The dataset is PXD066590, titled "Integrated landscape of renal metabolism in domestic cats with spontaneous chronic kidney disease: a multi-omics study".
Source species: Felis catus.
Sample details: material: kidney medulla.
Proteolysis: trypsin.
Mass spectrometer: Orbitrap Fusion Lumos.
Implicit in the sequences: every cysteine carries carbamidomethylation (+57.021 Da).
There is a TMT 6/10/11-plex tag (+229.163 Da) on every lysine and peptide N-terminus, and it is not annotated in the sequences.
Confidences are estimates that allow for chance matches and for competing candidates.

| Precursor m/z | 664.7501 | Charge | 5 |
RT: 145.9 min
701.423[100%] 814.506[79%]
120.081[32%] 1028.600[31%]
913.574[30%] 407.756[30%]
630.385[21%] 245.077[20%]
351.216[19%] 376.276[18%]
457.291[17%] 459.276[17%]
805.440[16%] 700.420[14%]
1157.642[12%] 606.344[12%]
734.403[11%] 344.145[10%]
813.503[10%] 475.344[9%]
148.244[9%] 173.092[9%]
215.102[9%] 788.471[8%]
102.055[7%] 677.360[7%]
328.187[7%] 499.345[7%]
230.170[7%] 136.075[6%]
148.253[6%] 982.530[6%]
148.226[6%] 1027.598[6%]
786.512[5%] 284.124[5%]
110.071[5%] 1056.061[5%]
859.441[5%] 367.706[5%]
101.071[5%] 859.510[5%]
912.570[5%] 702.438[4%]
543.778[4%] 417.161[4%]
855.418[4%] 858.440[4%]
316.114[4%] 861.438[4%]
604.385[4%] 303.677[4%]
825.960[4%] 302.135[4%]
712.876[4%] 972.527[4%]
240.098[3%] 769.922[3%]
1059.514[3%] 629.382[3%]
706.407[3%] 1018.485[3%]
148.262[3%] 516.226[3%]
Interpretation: AGTFQAFEQFGQQLLAHGHYASPEVK
Certainty: high
Mods: only the fixed ones
Elemental formula: C147[13C]8H229N37[15N]2O42
Precursor mass error: -1.5 ppm
Bonds covered: 14 of 25
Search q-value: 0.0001
Taxon: Felis catus
Precursor neutral mass: 3318.714 Da
Order taken from the database: A1-T3, F7-Q9, G11-Q13, H17-Y20, S22-P23
Explained peaks: 120.081 F immonium; 376.276 y1; 459.276 b3; 805.440 b6; 606.344 b4; 734.403 b5; 475.344 y2; 788.471 y5; 102.055 E immonium; 677.360 y10++; 230.170 intact tag; 136.075 Y immonium; 982.530 y16++; 110.071 H immonium; 1056.061 y17++; 101.071 Q immonium; 859.510 y6; 604.385 y3; 825.960 y13++; 712.876 y11++; 706.407 a5